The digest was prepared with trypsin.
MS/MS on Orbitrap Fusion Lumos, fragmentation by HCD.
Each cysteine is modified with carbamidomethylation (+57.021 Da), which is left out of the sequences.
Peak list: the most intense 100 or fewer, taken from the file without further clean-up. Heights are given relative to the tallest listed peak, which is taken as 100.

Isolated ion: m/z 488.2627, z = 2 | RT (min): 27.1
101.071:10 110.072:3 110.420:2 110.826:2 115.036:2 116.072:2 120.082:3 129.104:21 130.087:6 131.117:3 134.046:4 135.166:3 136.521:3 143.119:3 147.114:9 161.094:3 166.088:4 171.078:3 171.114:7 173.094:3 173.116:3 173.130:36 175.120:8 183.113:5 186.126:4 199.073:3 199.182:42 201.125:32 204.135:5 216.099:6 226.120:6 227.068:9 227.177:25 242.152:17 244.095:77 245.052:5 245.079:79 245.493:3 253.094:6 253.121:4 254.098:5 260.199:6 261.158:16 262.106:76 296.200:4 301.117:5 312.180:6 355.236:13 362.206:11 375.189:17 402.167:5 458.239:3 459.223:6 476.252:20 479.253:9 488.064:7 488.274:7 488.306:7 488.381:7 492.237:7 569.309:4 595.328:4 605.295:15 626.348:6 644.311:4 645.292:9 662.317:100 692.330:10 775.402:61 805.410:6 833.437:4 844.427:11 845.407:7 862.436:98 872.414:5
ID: ISIGENTNK
Match probability: 0.99
Modifications: none; Formula: C40H70N12O16; Precursor mass error: +7.8 ppm; Bonds covered: 8 of 8; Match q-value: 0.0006; Precursor neutral mass: 974.511 Da
Fragment assignments:
* 129.10 = y1-H2O+
* 130.09 = y1-NH3+
* 143.12 = int(IG-CO)
* 147.11 = y1+
* 171.11 = int(IG)
* 173.13 = a2+
* 183.11 = b2-H2O+
* 201.13 = b2+
* 216.10 = int(NT)
* 244.10 = int(EN)
* 261.16 = y2+
* 296.20 = b3-H2O+
* 301.12 = int(GEN)
* 362.21 = y3+
* 402.17 = int(GENT)
* 458.24 = y4-H2O+
* 459.22 = y4-NH3+
* 476.25 = y4+
* 479.25 = prec-H2O++
* 605.30 = y5+
* 644.31 = y6-H2O+
* 645.29 = y6-NH3+
* 662.32 = y6+
* 775.40 = y7+
* 844.43 = y8-H2O+
* 845.41 = y8-NH3+
* 862.44 = y8+